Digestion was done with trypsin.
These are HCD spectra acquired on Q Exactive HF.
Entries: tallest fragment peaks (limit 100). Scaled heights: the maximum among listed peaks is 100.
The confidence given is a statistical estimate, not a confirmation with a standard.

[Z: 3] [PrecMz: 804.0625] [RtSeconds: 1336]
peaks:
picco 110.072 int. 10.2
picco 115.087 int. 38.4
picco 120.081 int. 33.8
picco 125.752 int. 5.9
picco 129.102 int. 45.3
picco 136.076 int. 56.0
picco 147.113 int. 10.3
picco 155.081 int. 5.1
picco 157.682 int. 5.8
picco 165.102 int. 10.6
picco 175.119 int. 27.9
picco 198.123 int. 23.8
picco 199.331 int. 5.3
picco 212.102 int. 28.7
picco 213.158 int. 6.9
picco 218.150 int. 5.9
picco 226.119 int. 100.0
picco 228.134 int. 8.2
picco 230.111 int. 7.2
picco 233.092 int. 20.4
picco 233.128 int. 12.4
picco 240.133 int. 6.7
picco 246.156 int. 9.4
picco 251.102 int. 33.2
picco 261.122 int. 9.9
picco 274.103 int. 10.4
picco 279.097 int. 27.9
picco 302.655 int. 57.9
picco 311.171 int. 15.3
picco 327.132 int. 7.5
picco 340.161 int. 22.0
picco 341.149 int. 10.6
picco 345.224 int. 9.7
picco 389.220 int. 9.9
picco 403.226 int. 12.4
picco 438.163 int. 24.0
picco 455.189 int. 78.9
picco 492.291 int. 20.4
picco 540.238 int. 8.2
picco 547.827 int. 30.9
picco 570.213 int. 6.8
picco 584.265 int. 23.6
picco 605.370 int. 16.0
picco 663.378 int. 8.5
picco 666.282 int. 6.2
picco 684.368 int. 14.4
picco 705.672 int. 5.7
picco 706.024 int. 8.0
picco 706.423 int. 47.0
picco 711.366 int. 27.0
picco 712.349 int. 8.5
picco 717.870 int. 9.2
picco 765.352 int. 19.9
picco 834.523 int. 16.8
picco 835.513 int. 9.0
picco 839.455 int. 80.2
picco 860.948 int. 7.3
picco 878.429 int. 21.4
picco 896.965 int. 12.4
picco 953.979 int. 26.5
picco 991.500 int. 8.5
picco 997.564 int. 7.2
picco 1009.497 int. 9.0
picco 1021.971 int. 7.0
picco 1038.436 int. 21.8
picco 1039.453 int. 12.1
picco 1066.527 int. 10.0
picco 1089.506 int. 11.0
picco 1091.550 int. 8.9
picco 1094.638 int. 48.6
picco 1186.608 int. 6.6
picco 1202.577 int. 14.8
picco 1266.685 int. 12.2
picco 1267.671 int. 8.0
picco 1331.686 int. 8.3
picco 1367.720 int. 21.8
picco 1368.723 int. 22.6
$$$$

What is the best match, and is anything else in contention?
YDPQNDPNVTGDPYKTLFVAR
Conf.: 0.99

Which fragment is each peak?
Imm-F 120.08; Imm-Y 136.08; y1 175.12; y2 246.16; a2 251.10; int. TGD 274.10; b2 279.10; int. PNV 311.17; int. NDP 327.13; int. PQN 340.16; y3 345.22; int. PYK 389.22; int. DPQN 455.19; y4 492.29; y9^2+ 547.83; int. PNVTGD 584.27; y5 605.37; int. PQNDPN 666.28; y12^2+ 684.37; y6 706.42; y19^3+ 711.37; y7 834.52; y15^2+ 839.46; y16^2+ 896.97; y17^2+ 953.98; y8 997.56; y18-NH3^2+ 1009.50; y19^2+ 1066.53; y9 1094.64; y11 1266.69; y12 1367.72; y12 13C 1368.72